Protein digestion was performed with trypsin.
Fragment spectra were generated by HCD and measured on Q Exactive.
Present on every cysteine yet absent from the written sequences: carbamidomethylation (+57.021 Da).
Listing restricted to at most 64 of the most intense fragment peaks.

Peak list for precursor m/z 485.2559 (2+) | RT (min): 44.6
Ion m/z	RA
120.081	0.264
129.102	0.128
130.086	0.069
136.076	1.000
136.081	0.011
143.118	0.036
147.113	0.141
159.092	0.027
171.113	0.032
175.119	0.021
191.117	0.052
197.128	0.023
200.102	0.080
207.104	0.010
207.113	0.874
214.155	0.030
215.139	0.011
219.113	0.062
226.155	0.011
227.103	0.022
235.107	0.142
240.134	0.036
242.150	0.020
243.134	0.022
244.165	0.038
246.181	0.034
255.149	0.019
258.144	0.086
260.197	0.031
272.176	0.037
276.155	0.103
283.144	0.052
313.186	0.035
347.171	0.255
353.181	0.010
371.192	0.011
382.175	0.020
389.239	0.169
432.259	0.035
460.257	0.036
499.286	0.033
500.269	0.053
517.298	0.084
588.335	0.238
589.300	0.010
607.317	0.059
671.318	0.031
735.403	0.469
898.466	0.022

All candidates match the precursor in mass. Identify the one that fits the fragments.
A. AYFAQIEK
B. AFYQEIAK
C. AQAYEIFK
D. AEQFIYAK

A, i.e. AYFAQIEK. b and y ions that find a matching peak: 9 for A, 5 for B, 3 for C and 3 for D.

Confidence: 99%
Peak assignments:
| m/z | ion |
|---|---|
| 120.081 | F immonium |
| 129.102 | y1-H2O |
| 130.086 | y1-NH3 |
| 136.076 | Y immonium |
| 147.113 | y1 |
| 191.117 | internal FA-CO |
| 200.102 | internal AQ |
| 207.113 | a2 |
| 214.155 | internal QI-CO |
| 215.139 | internal IE-CO |
| 219.113 | internal FA |
| 235.107 | b2 |
| 242.150 | internal QI |
| 243.134 | internal IE |
| 258.144 | y2-H2O |
| 276.155 | y2 |
| 313.186 | internal AQI |
| 347.171 | internal FAQ |
| 353.181 | internal QIE-H2O |
| 371.192 | internal QIE |
| 382.175 | b3 |
| 389.239 | y3 |
| 460.257 | internal FAQI |
| 499.286 | y4-H2O |
| 500.269 | y4-NH3 |
| 517.298 | y4 |
| 588.335 | y5 |
| 735.403 | y6 |
| 898.466 | y7 |